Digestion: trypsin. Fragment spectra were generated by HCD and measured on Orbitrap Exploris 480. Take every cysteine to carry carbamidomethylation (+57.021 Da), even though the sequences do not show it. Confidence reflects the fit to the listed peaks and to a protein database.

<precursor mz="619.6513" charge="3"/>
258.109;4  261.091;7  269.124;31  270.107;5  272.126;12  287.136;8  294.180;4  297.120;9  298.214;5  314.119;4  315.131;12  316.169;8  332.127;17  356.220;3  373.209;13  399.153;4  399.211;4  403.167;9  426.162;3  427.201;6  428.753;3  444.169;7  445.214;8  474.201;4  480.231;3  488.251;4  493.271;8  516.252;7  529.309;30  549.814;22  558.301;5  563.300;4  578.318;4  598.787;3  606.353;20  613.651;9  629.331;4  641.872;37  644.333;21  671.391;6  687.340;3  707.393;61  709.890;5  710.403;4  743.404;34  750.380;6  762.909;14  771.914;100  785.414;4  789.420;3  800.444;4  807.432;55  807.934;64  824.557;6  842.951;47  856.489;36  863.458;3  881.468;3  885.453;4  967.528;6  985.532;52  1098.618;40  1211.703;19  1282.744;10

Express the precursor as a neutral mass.
(m/z − 1.00728) × 3 = 1855.932 Da.

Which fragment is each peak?
258.109  int DAA
261.091  int EM
272.126  int AAE
287.136  a4
297.120  b4-18
298.214  int ALL
314.119  int AEM-18
315.131  b4
316.169  int MAL
332.127  int AEM
356.220  int LLE
373.209  y3
403.167  int AAEM
426.162  b5-18
428.753  y7^2+
444.169  b5
445.214  int EMAL
493.271  y8^2+
529.309  y4
549.814  y9^2+
606.353  y10^2+
613.651  precursor-18^3+
641.872  y11^2+
644.333  y5
707.393  y12^2+
743.404  y6
762.909  y13-18^2+
771.914  y13^2+
807.432  y14^2+
807.934  y14^2+ M+1
842.951  y15^2+
856.489  y7
967.528  y8-18
985.532  y8
1098.618  y9
1211.703  y10
1282.744  y11

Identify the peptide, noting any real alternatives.
GDAAEMALLELVDRPEK (prob. 0.99)

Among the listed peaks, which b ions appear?
b4 and b5.